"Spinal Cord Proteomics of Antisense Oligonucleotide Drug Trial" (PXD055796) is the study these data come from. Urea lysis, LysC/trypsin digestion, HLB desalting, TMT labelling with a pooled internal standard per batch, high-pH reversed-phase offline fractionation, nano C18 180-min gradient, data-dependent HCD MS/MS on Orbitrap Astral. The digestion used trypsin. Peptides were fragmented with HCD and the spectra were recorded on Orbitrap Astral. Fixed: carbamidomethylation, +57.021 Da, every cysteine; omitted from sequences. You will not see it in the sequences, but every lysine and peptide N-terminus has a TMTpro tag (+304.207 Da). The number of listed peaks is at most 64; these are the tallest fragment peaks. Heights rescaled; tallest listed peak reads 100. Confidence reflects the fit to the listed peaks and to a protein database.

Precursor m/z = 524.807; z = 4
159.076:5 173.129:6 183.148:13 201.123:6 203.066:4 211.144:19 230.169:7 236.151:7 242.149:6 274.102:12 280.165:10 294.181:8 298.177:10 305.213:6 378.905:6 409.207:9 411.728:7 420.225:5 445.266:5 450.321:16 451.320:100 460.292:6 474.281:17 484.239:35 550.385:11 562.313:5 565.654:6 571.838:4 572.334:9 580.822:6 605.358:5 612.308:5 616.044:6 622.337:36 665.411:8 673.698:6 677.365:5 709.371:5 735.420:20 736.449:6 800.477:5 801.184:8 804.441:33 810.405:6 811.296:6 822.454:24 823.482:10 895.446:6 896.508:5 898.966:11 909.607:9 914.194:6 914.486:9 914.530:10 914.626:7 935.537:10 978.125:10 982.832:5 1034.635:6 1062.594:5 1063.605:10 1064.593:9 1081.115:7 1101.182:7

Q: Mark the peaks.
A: 451.320 y1 +K; 550.385 y2 +V; 665.411 y3 +D; 736.449 y4 +A; 823.482 y5 +S; 622.337 b3 +TTD; 735.420 b4 +L; 822.454 b5 +S; 935.537 b6 +I; 1063.605 b7 +Q; 572.334 y8-H2O 2+; 804.441 b5-H2O; 159.076 int SA; 173.129 int LS-CO; 183.148 int PL-CO; 201.123 int LS; 211.144 int PL; 242.149 int IQ; 274.102 int SAD; 280.165 int PLS-H2O; 298.177 int PLS; 484.239 int PLSAD; 305.213 cleaved tag

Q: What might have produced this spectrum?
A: TTDLSIQPLSADVK
Est. probability: 0.99

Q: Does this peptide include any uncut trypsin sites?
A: Count: 0.